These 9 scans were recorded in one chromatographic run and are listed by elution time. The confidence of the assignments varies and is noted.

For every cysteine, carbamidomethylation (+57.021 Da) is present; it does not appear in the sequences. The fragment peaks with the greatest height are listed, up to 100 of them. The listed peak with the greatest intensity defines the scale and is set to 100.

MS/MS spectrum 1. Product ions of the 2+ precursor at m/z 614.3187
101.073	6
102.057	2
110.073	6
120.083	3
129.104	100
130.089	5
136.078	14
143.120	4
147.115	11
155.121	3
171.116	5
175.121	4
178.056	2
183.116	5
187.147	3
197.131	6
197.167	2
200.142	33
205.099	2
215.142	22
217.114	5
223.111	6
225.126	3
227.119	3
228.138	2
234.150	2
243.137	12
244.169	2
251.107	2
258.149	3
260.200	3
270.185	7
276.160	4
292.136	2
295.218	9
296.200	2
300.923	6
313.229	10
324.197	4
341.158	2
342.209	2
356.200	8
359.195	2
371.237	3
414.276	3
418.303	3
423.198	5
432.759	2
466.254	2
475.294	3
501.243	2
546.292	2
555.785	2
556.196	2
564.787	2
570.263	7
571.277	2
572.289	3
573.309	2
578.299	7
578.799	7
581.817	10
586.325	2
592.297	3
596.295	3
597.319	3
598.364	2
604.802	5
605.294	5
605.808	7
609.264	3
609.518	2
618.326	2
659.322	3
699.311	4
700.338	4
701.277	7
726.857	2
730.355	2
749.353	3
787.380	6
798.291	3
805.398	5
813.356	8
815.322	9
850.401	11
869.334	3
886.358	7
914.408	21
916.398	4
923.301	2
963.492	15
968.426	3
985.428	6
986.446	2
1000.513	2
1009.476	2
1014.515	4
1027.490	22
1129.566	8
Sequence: AKLTNEFM(ox)EK selected as M+1
Est. probability: 99%
Chemical formula: C53H87N13O18S | Backbone bonds with an ion: 9 of 9
Peak assignments: 102.057 immonium E, 120.083 immonium F, 129.104 y(1)-18, 130.089 y(1)-17, 147.115 y(1), 183.116 b(2)-17, 200.142 b(2), 258.149 y(2)-18, 276.160 y(2), 295.218 b(3)-18, 296.200 b(3)-17, 313.229 b(3), 341.158 y(5)-18^2, 359.195 y(3)-64, 414.276 b(4), 423.198 y(3), 570.263 y(4), 578.299 y(9)^2, 578.799 y(9)^2 iso1, 581.817 precursor-64^2, 699.311 y(5), 749.353 y(6)-64, 813.356 y(6), 850.401 y(7)-64, 914.408 y(7), 963.492 y(8)-64, 1009.476 y(8)-18, 1027.490 y(8)

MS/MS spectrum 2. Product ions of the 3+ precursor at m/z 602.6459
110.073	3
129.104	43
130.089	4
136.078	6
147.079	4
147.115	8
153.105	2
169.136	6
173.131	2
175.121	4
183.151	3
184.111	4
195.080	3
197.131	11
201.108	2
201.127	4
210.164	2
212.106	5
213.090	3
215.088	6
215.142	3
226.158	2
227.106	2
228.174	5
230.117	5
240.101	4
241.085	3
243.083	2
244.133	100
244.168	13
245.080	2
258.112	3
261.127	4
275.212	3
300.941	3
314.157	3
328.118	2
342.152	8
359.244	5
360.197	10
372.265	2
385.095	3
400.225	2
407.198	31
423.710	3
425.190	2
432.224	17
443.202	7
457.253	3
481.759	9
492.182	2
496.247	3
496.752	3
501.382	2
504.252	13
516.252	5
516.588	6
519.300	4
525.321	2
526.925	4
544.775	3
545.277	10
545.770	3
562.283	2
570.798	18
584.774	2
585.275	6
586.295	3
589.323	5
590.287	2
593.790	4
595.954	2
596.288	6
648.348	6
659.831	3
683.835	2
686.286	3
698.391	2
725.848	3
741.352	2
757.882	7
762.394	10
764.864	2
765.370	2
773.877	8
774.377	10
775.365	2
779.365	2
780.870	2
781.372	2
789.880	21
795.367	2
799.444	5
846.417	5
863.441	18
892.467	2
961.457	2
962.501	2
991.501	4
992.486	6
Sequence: KVPN(deam)DSSANM(ox)EDILKK
Est. probability: 65%
Could also be: KVPNDSSAN(deam)M(ox)EDILKK (confidence 5%)
Too few site-determining ions to place the modification firmly.
Peak assignments, taking the likeliest candidate: 129.104 y(1)-18, 130.089 y(1)-17, 147.115 y(1), 210.164 b(2)-18, 228.174 b(2), 275.212 y(2), 501.382 y(4), 526.925 y(14)^3, 683.835 y(12)^2, 741.352 y(13)^2, 757.882 y(14)-64^2, 780.870 y(14)-18^2, 781.372 y(14)-17^2, 789.880 y(14)^2

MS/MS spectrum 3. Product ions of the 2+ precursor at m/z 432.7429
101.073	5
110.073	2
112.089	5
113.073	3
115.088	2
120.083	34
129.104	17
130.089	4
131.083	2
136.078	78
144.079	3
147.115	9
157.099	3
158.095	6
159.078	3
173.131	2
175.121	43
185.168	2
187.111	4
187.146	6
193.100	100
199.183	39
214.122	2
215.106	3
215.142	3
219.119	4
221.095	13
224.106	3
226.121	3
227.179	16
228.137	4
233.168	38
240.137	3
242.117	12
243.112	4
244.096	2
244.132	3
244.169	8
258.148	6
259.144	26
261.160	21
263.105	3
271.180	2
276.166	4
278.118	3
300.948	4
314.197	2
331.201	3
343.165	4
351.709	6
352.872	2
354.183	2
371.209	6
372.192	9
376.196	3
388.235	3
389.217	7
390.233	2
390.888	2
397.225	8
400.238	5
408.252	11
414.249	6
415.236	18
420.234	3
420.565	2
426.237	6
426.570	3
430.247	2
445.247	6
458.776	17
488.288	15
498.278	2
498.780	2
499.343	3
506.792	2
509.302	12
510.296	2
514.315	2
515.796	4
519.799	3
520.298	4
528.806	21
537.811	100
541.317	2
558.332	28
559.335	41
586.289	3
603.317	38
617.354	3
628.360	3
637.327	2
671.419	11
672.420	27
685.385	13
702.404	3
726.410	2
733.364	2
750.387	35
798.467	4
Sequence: IFDVQNK selected as M+1
Est. probability: 99%
Chemical formula: C39H62N10O12 | Backbone bonds with an ion: 6 of 6
Peak assignments: 101.073 immonium Q, 120.083 immonium F, 129.104 y(1)-18, 130.089 y(1)-17, 147.115 y(1), 233.168 a(2), 244.132 y(2)-17, 261.160 b(2), 371.209 y(3)-18, 372.192 y(3)-17, 376.196 b(3), 389.217 y(3), 488.288 y(4), 586.289 b(5)-17, 603.317 b(5), 733.364 y(6)-17, 750.387 y(6)

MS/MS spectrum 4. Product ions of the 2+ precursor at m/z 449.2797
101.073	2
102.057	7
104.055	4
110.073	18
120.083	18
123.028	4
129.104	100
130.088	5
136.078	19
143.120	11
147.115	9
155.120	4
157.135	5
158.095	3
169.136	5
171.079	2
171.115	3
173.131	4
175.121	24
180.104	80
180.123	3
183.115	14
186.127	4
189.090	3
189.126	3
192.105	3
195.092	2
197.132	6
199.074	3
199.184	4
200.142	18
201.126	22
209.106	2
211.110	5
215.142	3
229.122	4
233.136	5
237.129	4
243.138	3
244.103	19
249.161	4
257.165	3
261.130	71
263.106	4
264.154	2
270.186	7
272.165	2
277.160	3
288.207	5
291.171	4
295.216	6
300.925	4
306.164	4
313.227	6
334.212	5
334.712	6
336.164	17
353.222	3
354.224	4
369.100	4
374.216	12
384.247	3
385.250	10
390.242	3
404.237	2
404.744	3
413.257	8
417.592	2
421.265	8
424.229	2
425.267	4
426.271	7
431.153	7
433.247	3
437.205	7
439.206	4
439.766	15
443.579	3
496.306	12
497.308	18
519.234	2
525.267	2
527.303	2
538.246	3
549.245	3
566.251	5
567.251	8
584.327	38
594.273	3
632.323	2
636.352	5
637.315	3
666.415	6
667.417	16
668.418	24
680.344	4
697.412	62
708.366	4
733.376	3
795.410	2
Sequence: AKLYFVR selected as M+1
Est. probability: 90%
Chemical formula: C44H69N11O9 | Backbone bonds with an ion: 5 of 6
Peak assignments: 120.083 immonium F, 136.078 immonium Y, 158.095 y(1)-17, 175.121 y(1), 183.115 b(2)-17, 200.142 b(2), 257.165 y(2)-17, 295.216 b(3)-18, 313.227 b(3), 404.237 y(3)-17, 404.744 y(6)-17^2, 413.257 y(6)^2, 421.265 y(3), 424.229 internal-LYF, 584.327 y(4), 697.412 y(5)

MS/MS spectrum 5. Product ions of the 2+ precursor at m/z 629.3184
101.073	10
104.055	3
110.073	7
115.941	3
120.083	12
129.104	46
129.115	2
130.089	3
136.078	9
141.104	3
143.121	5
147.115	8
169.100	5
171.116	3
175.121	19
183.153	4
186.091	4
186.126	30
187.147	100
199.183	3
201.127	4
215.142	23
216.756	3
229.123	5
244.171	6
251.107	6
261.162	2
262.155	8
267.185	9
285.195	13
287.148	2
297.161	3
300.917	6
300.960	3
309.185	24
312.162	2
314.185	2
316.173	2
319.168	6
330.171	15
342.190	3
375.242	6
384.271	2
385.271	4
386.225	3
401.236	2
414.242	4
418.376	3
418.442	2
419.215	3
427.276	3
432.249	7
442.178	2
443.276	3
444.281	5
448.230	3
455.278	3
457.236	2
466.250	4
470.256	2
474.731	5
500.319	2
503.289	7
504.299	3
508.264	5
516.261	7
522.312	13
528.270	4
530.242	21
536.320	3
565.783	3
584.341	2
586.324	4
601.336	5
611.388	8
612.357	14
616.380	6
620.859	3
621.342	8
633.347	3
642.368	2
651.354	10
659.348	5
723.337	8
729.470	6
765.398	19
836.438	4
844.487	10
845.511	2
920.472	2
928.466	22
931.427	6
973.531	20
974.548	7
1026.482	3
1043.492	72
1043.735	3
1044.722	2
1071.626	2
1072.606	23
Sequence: TLDYNEFISR
Est. probability: 99%
Chemical formula: C56H84N14O19 | Backbone bonds with an ion: 8 of 9 | Specificity: one end was not made by the enzyme
Peak assignments: 120.083 immonium F, 129.115 immonium R, 136.078 immonium Y, 175.121 y(1), 187.147 a(2), 215.142 b(2), 262.155 y(2), 312.162 b(3)-18, 330.171 b(3), 375.242 y(3), 504.299 y(4)-18, 522.312 y(4), 633.347 y(5)-18, 651.354 y(5), 765.398 y(6), 928.466 y(7), 1043.492 y(8)

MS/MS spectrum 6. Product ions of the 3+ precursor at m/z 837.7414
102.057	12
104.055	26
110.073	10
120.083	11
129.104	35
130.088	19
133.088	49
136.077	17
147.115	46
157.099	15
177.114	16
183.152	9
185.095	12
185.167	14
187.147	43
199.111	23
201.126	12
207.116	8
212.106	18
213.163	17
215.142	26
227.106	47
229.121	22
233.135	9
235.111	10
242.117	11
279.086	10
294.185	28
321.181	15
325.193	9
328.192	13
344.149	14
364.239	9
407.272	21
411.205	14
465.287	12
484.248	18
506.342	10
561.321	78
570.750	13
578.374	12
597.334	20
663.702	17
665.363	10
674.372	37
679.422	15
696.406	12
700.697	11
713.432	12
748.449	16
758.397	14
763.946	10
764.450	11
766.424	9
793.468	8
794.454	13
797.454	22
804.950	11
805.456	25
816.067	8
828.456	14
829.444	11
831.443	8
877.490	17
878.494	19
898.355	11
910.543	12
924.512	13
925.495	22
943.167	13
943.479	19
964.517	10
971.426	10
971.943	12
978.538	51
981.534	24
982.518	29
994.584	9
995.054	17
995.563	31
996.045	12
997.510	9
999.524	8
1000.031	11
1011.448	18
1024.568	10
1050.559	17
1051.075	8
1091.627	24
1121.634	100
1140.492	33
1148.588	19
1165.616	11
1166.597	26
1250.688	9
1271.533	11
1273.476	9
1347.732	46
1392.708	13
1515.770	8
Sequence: TLDDSHDNIEMM(ox)ITENQVLFK selected as M+2
Est. probability: 90%
Could also be: TLDDSHDNIEM(ox)MITENQVLFK selected as M+2 (confidence 5%)
Too few site-determining ions to place the modification firmly.
Chemical formula: C106H169N27O39S2 | Backbone bonds with an ion: 13 of 20
Peak assignments, taking the likeliest candidate: 102.057 immonium E, 104.055 immonium M, 110.073 immonium H, 120.083 immonium F, 129.104 y(1)-18, 130.088 y(1)-17, 147.115 y(1), 187.147 a(2), 215.142 b(2), 294.185 y(2), 344.149 internal-LDD, 407.272 y(3), 506.342 y(4), 570.750 b(10)^2, 748.449 y(6), 877.490 y(7), 878.494 y(7) iso1, 898.355 b(8), 978.538 y(8), 1011.448 b(9), 1091.627 y(9), 1140.492 b(10), 1271.533 b(11)

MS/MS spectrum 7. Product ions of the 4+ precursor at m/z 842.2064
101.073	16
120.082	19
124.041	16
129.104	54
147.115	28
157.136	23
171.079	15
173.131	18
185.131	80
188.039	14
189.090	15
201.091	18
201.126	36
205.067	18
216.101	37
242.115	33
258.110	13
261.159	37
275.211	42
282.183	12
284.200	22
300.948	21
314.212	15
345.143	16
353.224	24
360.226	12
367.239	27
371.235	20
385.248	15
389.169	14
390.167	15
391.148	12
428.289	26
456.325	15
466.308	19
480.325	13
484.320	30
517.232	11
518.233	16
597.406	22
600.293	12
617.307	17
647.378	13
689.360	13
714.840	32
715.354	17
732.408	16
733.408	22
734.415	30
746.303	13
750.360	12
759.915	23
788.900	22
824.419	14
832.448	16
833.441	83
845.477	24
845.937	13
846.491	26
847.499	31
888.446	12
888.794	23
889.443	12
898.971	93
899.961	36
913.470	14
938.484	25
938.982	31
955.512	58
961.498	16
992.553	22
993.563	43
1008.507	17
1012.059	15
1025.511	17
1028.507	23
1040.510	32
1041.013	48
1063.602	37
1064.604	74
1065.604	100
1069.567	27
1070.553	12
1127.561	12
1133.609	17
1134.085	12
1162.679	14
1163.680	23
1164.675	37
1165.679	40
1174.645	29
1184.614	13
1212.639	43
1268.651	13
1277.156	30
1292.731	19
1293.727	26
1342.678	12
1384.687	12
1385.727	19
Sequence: LAVSLLSQEGTQDLIMFTDKPTELSSAVDKK selected as M+1
Est. probability: 98%
Chemical formula: C147H246N36O51S | Backbone bonds with an ion: 20 of 30
Peak assignments: 101.073 immonium Q, 120.082 immonium F, 129.104 y(1)-18, 147.115 y(1), 157.136 a(2), 185.131 b(2), 275.211 y(2), 284.200 b(3), 314.212 internal-SLL, 345.143 internal-SQE, 353.224 b(4)-18, 371.235 b(4), 456.325 a(5), 466.308 b(5)-18, 484.320 b(5), 597.406 b(6), 647.378 y(6), 734.415 y(7), 759.915 y(14)^2, 833.441 y(15)^2, 847.499 y(8), 898.971 y(16)^2, 955.512 y(17)^2, 1012.059 y(18)^2, 1069.567 y(19)^2, 1133.609 y(20)^2, 1174.645 y(11), 1212.639 y(22)^2, 1268.651 y(23)-17^2, 1277.156 y(23)^2

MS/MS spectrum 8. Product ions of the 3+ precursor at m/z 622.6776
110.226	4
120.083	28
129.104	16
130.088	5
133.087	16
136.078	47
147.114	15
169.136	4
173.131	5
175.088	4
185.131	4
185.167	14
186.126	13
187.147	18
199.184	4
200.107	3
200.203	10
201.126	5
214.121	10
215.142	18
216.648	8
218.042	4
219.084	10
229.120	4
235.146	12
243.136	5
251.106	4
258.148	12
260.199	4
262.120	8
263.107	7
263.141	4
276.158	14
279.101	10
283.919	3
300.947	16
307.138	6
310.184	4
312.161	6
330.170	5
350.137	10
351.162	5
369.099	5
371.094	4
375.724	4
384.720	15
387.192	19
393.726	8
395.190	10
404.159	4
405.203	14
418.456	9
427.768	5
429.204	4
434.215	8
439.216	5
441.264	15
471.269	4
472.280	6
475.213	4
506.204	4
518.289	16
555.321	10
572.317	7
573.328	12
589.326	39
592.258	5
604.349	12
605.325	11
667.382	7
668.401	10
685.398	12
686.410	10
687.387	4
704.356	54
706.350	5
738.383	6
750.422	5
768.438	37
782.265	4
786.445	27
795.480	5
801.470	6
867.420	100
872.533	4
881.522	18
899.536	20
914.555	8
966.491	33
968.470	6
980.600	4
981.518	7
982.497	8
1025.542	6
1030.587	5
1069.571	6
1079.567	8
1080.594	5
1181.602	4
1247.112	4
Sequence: NVKETLTLVYDALEEK selected as M+1
Est. probability: 99%
Chemical formula: C83H137N19O29 | Backbone bonds with an ion: 12 of 15
Peak assignments: 129.104 y(1)-18, 130.088 y(1)-17, 136.078 immonium Y, 147.114 y(1), 185.131 internal-AL, 186.126 a(2), 187.147 internal-TL-28, 214.121 b(2), 215.142 internal-TL, 235.146 internal-VY-28, 243.136 internal-LE, 251.106 internal-YD-28, 258.148 y(2)-18, 263.141 internal-VY, 276.158 y(2), 279.101 internal-YD, 350.137 internal-YDA, 384.720 b(7)-18^2, 387.192 y(3)-18, 393.726 b(7)^2, 405.203 y(3), 429.204 internal-DALE, 434.215 y(7)^2, 441.264 b(8)-18^2, 472.280 internal-KETL, 518.289 y(4), 572.317 b(5), 589.326 y(5), 667.382 b(6)-18, 685.398 b(6), 704.356 y(6), 768.438 b(7)-18, 786.445 b(7), 867.420 y(7), 881.522 b(8)-18, 899.536 b(8), 966.491 y(8), 1079.567 y(9)

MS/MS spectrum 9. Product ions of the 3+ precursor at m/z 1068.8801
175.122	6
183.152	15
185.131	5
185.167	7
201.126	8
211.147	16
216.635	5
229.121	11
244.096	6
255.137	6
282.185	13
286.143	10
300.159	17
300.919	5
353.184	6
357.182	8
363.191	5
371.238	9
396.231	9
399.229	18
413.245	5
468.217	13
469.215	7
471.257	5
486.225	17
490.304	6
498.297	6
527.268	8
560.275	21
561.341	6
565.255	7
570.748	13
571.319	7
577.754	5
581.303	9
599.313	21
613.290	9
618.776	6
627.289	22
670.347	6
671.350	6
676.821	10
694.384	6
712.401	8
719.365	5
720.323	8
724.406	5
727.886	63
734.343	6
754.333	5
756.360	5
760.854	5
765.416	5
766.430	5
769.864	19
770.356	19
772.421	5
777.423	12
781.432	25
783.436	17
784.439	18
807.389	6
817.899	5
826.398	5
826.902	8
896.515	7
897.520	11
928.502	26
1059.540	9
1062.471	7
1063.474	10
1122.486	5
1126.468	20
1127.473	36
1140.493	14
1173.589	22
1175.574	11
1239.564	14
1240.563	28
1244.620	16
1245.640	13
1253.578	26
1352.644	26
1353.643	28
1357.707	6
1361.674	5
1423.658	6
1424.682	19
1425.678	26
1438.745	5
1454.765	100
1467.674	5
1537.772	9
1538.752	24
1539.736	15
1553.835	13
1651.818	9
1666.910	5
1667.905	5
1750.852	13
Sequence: VEGMEAHGNSQIVN(deam)AIVPLANMFGYATTLR
Est. probability: 98%
Chemical formula: C140H222N38O44S2 | Backbone bonds with an ion: 20 of 29
Peak assignments: 175.122 y(1), 183.152 internal-PL-28, 185.131 internal-AI, 201.126 a(2), 211.147 internal-PL, 229.121 b(2), 282.185 internal-PLA, 286.143 b(3), 300.159 internal-N(deam)AI, 371.238 y(3)-18, 396.231 internal-PLAN, 399.229 internal-IVN(deam)A, 490.304 y(4), 527.268 internal-PLANM, 561.341 y(5), 570.748 b(11)^2, 618.776 b(12)-17^2, 627.289 b(12)^2, 670.347 y(12)-18^2, 676.821 b(13)^2, 719.365 y(13)-17^2, 724.406 y(6), 727.886 y(13)^2, 734.343 b(14)^2, 754.333 b(7), 760.854 b(15)-18^2, 769.864 b(15)^2, 777.423 y(14)^2, 781.432 y(7), 817.899 b(16)-17^2, 826.398 b(16)^2, 826.902 b(16)^2 iso1, 928.502 y(8), 1059.540 y(9), 1122.486 b(11)-18, 1140.493 b(11), 1173.589 y(10), 1244.620 y(11), 1253.578 b(12), 1352.644 b(13), 1353.643 b(13) iso1, 1357.707 y(12), 1454.765 y(13), 1467.674 b(14), 1553.835 y(14), 1651.818 b(16), 1666.910 y(15), 1667.905 y(15) iso1, 1750.852 b(17)

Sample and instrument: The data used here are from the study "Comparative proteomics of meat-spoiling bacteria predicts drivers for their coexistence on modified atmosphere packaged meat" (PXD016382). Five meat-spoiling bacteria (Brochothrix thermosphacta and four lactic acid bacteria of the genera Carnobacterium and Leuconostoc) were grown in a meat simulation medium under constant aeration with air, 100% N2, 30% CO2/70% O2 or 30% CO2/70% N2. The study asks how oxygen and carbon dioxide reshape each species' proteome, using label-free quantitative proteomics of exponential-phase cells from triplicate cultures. Sample conditions: material: bacterial cells; medium: meat simulation medium; time: exponential growth phase. Protease used: trypsin. Which instrument and fragmentation? Q Exactive HF-X and HCD.